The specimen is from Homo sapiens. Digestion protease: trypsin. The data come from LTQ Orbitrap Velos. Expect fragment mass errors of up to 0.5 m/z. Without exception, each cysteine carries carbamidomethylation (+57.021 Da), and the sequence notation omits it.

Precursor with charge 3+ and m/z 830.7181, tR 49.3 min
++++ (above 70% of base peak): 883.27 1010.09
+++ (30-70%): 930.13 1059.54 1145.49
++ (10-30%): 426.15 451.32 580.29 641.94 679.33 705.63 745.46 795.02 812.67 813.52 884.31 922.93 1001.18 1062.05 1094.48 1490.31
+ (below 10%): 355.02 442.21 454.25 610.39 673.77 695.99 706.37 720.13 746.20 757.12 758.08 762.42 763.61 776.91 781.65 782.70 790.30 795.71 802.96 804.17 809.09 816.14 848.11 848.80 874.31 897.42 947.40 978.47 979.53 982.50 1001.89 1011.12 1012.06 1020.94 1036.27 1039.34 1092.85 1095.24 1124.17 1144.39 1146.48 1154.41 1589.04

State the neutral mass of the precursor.
M = (m/z − 1.00728) × 3 = 2489.132 Da.

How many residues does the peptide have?
It has 22 residues.

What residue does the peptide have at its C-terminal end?
The residue is arginine (R).

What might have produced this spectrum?
EAGDVCYADVQKDGVGM[+15.9949]VEYLR - almost certain

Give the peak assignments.
355.02 (b4-H2O) | 442.21 (y7 2+) | 451.32 (y3) | 454.25 (b5-H2O) | 580.29 (y4) | 641.94 (y11 2+) | 673.77 (y17 3+) | 679.33 (y5) | 705.63 (y12 2+) | 804.17 (b15 2+ or y14-H2O 2+) | 812.67 (y14 2+) | 848.11 (y15 2+ or b8-H2O) | 883.27 (y7) | 884.31 (y7 isotope) | 897.42 (b17-H2O 2+) | 930.13 (y16 2+) | 947.40 (b18-NH3 2+ or b18-H2O 2+) | 982.50 (y8) | 1001.18 (y17-H2O 2+) | 1010.09 (y17 2+) | 1039.34 (y9) | 1059.54 (y18 2+) | 1092.85 (b20-H2O 2+) | 1145.49 (y20 2+) | 1154.41 (y10)

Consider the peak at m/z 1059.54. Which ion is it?
The peak at m/z 1059.54 is y18 2+: the last 18 residues (VCYADVQKDGVGMVEYLR), charge 2+.